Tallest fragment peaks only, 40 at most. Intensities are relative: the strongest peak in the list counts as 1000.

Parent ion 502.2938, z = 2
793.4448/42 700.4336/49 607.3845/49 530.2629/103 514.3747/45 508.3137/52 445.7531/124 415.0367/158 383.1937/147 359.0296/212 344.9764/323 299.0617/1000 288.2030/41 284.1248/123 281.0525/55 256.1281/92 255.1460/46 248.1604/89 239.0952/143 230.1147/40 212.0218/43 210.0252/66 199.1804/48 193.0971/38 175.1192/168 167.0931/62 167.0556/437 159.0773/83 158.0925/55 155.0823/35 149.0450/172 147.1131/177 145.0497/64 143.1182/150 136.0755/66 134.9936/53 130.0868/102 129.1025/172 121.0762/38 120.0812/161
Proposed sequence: IPE(cam)VFLTK
Est. probability: 90%
Molecular formula: C48H78N10O13; Precursor error: -1.9 ppm; Share of listed intensity explained: 19%; Bond coverage: 6 of 7; Protein match: Vitamin D-binding protein (GC, Q3MHN5); Protein positions: 355-362; Residues the ladder does not order: F5-L6
Peak annotations: {"147.1131": "y1", "248.1604": "y2", "508.3137": "y4", "607.3845": "y5", "793.4448": "y6", "445.7531": "y7++", "129.1025": "y1-H2O", "130.0868": "y1-NH3", "120.0812": "Imm-F"}

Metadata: The protease here was trypsin. MS instrument: Q Exactive HF | fragmentation: HCD.